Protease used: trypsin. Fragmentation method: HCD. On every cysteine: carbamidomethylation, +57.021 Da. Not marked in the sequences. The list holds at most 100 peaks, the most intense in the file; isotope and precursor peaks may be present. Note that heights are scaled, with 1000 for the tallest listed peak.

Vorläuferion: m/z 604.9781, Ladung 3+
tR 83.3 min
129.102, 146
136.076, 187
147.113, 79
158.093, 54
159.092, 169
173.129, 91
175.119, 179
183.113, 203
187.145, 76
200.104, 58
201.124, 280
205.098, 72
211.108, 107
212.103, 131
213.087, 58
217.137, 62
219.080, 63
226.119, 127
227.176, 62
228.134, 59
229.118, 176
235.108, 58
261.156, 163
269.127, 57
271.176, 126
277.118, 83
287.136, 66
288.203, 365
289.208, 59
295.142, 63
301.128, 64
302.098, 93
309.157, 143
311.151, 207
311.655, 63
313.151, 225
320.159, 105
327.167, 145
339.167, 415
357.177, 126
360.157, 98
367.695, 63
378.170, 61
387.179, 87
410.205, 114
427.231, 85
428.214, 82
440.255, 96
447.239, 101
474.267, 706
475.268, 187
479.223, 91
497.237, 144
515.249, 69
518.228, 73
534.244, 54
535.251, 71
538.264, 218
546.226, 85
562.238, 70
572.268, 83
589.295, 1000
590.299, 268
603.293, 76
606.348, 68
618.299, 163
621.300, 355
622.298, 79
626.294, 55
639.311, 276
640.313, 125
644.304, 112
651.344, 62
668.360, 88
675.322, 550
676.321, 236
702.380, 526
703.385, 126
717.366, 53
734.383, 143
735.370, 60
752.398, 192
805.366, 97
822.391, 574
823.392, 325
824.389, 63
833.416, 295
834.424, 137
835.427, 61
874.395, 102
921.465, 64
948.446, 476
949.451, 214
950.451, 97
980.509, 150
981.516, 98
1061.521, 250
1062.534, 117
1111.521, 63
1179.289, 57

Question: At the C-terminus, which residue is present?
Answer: The residue is arginine (R).

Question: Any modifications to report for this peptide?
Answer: No modification to report.

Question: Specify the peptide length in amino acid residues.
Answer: Peptide length = 16 residues.

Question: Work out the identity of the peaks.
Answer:
y1 175.119
y2 288.203
y4 474.267
y5 589.295
y6 702.380
y7 833.416
y8 948.446
b2 212.103
b3 313.151
b4 410.205
b5 538.264
b6 639.311
b7 752.398
b9 980.509
y1-NH3 158.093
y2-NH3 271.176
y5-NH3 572.268
b3-H2O 295.142
b6-H2O 621.300
b7-H2O 734.383
b7-NH3 735.370
internal-LD-CO 201.124
internal-PQ 226.119
internal-LL 227.176
internal-LD 229.118
internal-DGE 302.098
internal-TPQ-H2O 309.157
internal-TPQ 327.167
internal-LDM 360.157
internal-TPQT 428.214
internal-PQTL 440.255
internal-PQTLLD 668.360
y2 isotope 289.208
y4 isotope 475.268
y5 isotope 590.299
b6-H2O isotope 622.298
b6 isotope 640.313
y6 isotope 703.385
y7 isotope 834.424
y7 2nd isotope 835.427
y8 isotope 949.451
y8 2nd isotope 950.451
b9 isotope 981.516

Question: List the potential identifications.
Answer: PNTPQTLLDMIDGELR
Confidence: 99%

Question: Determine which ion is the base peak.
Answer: m/z: 589.295 | Ion: y5 | Description: the last 5 residues (DGELR), charge 1+

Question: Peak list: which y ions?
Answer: y1, y2, y4, y5, y6, y7 and y8.